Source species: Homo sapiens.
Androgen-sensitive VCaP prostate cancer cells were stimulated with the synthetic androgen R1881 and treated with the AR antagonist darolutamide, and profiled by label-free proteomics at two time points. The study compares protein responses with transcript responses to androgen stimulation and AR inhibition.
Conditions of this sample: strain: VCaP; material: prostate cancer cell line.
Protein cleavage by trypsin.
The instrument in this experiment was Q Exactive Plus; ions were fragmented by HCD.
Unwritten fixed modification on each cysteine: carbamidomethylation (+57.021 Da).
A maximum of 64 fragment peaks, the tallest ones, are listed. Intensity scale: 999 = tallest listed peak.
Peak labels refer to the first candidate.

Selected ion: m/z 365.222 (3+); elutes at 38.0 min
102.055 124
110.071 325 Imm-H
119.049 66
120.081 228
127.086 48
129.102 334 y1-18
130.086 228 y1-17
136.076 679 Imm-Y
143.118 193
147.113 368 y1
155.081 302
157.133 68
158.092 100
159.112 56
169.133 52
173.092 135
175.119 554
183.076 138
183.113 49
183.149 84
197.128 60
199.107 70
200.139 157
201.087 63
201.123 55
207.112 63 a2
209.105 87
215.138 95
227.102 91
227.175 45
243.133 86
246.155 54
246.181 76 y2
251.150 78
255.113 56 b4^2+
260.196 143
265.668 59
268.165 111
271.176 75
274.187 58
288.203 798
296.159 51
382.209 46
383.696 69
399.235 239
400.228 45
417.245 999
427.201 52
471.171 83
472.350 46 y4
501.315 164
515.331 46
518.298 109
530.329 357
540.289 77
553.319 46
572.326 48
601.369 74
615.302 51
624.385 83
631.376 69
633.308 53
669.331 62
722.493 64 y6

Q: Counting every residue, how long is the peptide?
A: Peptide length = 9 residues.

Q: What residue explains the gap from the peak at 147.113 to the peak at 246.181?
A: The residue matching the gap of 99.068 is valine (V), residue mass 99.068.

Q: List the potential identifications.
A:
1) YAHHLLLVK	firm, 99%

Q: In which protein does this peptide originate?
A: Single-minded homolog 2 (SIM2, Q14190), residues 279 to 287.